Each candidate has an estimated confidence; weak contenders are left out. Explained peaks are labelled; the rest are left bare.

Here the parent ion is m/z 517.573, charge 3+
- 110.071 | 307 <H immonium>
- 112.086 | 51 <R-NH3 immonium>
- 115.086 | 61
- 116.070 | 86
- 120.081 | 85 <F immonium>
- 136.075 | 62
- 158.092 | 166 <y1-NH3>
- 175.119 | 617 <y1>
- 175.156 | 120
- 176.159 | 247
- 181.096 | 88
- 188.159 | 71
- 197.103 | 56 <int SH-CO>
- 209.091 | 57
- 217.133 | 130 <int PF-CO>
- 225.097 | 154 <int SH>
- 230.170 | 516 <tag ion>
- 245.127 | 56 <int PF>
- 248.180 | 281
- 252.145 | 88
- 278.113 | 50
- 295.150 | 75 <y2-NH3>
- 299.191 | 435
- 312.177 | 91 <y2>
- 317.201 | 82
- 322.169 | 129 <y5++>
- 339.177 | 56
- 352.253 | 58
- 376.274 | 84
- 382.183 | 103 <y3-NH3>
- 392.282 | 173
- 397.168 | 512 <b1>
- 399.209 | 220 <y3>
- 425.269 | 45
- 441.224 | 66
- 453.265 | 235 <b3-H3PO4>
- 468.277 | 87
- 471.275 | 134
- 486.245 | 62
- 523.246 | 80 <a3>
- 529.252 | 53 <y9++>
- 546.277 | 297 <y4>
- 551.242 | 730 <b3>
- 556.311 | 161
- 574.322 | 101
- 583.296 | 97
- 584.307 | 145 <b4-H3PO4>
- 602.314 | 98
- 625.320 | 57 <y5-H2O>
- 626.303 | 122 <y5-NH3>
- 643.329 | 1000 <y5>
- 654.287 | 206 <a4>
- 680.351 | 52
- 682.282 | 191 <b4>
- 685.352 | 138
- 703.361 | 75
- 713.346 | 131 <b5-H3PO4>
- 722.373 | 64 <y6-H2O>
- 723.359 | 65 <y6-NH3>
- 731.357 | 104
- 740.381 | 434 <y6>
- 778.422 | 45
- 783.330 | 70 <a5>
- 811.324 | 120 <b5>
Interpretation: [TMT6plex]-S[Phospho]PGMEPPFSHR
Posterior probability: 0.99
Monoisotopic mass: 1549.6952 Da
Bonds covered: 10 of 10
Protein match: Telomerase protein component 1 (TEP1, Q99973)
Location: 397-407
Protein's organism: Homo sapiens
Order taken from the database: none

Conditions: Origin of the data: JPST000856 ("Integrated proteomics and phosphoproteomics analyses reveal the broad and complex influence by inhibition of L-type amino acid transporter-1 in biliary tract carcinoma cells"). The analysed material came from Homo sapiens. Sample conditions: strain: KKU-100; material: biliary tract cancer cells; extract: IMAC phosphopeptide enrichment. The peptides result from digestion with trypsin. Spectra from Q Exactive.